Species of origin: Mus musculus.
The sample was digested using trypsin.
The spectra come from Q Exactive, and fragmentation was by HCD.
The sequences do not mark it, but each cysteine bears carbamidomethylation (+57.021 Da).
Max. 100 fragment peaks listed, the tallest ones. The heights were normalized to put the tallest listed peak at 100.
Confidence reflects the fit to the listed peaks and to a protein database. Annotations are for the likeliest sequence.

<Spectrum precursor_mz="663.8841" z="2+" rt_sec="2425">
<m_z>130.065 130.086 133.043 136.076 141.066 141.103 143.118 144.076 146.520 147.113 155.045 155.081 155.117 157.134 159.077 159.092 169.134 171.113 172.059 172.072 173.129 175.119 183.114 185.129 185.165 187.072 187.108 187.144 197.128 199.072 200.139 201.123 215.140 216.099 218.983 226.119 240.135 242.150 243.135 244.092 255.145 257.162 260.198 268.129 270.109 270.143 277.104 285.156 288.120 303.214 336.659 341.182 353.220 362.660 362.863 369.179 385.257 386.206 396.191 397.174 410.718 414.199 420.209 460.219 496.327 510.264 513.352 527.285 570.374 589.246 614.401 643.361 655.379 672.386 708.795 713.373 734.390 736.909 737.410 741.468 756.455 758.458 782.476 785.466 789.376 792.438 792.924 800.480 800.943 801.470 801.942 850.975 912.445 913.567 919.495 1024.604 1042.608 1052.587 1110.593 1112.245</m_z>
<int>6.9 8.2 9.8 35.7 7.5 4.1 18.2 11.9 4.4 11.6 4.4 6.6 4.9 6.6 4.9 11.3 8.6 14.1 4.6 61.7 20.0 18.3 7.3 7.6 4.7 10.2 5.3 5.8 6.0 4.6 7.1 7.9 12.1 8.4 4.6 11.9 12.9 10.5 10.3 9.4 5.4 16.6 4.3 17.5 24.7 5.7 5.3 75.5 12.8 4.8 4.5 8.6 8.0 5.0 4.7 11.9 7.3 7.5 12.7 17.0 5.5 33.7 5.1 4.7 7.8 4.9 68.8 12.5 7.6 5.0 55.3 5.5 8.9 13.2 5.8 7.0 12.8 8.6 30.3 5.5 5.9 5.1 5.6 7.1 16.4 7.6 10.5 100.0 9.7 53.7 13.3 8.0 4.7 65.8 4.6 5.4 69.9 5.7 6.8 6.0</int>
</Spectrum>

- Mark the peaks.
  130.09 is y1-17 | 143.12 is int(GL-28) | 144.08 is a2 | 147.11 is y1 | 155.05 is b2-17 | 159.09 is imm W | 171.11 is int(GL) | 172.07 is b2 | 215.14 is int(LE-28) | 243.14 is int(LE) | 257.16 is a3 | 268.13 is b3-17 | 285.16 is b3 | 303.21 is y2 | 386.21 is a4 | 396.19 is b4-18 | 397.17 is b4-17 | 414.20 is b4 | 496.33 is y4-17 | 513.35 is y4 | 527.29 is b5 | 614.40 is y5 | 782.48 is y6-18 | 800.48 is y6 | 913.57 is y7 | 1024.60 is y8-18 | 1042.61 is y8

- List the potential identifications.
  1) NGLELWTPLRK | 0.99

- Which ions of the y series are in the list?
  y1, y2, y4, y5, y6, y7 and y8.

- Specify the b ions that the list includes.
  b2, b3, b4 and b5.